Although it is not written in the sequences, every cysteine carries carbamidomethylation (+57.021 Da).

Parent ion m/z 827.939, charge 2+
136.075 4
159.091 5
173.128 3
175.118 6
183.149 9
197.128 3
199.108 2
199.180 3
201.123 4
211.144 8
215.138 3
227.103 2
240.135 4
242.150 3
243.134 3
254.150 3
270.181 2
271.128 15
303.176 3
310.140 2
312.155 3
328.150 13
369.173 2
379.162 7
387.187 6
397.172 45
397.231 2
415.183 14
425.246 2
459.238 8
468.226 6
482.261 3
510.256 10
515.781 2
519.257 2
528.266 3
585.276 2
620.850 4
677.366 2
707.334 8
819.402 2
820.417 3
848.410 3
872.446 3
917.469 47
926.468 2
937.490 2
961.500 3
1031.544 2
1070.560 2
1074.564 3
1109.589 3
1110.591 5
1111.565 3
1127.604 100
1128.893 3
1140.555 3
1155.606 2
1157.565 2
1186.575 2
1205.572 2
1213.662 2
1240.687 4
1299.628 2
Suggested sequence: (+27.99)-ELGSLPLPLSTSEQR
Conf.: very likely, 85%
Modifications: formylation on the N-terminus; Formula: C71H119N19O26; Calculated mass: 1653.8574 Da; Intensity explained: 75%; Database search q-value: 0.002; From protein: Syntaxin-12 (STX12, Q86Y82); Position in protein: 83-97; Species: Homo sapiens; Precursor neutral mass: 1653.863 Da
Fragment annotation:
173.128,SL-CO internal
175.118,y1
183.149,LP-CO internal
201.123,SL internal
211.144,LP internal
243.134,a2
271.128,b2
303.176,y2
310.140,b3-H2O
328.150,b3
387.187,a4
397.172,b4-H2O
415.183,b4
459.238,y8 2+
510.256,b5-H2O
515.781,y9 2+
519.257,y4
528.266,b5
620.850,y11 2+
707.334,y6
820.417,y7
917.469,y8
1109.589,y10-H2O
1110.591,y10-NH3
1127.604,y10
1240.687,y11

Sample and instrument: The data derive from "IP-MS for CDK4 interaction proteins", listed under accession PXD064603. The sample was prepared from Homo sapiens. The proteins underwent trypsin digestion. For these measurements the instrument was Orbitrap Fusion Lumos and fragmentation was done by HCD.